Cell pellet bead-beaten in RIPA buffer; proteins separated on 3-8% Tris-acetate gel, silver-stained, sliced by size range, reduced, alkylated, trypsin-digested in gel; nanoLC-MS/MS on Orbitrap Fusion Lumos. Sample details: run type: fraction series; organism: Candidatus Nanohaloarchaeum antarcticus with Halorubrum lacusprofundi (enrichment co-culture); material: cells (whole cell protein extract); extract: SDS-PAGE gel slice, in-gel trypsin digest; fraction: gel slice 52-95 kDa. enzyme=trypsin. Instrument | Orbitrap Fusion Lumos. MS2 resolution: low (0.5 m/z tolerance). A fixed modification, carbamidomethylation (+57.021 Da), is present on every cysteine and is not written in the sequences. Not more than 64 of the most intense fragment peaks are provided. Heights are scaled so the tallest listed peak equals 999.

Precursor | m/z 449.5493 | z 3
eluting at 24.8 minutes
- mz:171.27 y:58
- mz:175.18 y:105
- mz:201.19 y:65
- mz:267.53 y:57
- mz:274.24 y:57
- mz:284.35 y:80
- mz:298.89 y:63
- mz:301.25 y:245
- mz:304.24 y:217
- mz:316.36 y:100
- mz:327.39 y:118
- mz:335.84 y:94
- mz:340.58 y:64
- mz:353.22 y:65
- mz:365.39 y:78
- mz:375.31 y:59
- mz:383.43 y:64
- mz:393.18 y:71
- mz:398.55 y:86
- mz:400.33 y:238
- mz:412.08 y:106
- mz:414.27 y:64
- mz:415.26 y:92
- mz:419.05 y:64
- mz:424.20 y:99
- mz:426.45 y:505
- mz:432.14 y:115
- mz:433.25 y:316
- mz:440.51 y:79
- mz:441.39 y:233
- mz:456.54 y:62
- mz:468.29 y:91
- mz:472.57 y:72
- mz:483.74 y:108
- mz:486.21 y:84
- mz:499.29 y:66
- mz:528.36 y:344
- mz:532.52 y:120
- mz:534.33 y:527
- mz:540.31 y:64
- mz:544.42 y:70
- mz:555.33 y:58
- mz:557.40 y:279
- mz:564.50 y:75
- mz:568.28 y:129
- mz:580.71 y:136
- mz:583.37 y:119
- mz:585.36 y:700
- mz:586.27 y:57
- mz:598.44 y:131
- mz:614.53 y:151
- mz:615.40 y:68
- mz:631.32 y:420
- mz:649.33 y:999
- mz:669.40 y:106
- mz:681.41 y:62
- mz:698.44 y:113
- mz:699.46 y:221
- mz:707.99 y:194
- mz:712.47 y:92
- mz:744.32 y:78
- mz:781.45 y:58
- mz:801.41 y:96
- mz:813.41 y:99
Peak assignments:
m/z 175.18: y1 +R
m/z 304.24: y2 +E
m/z 433.25: y3 +E
m/z 534.33: y4 +T
m/z 649.33: y5 +D
m/z 301.25: b2 +YH
m/z 400.33: b3 +V
m/z 528.36: b4 +Q
m/z 585.36: b5 +G
m/z 698.44: b6 +L
m/z 813.41: b7 +D
m/z 415.26: y3-H2O
m/z 316.36: y5-H2O^2+
m/z 801.41: y7-H2O
m/z 583.37: y10-H2O^2+
m/z 284.35: b5-H2O^2+
m/z 681.41: b6-NH3
m/z 586.27: b5 M+1
Possible sequences: {"YHVQGLDTEER": 0.99}
Elemental formula: C57H87N17O21
Mass error: -0.1 ppm
Backbone bonds with an ion: 9 of 10
Observed mass: 1345.626 Da
Order taken from the database: Y1-H2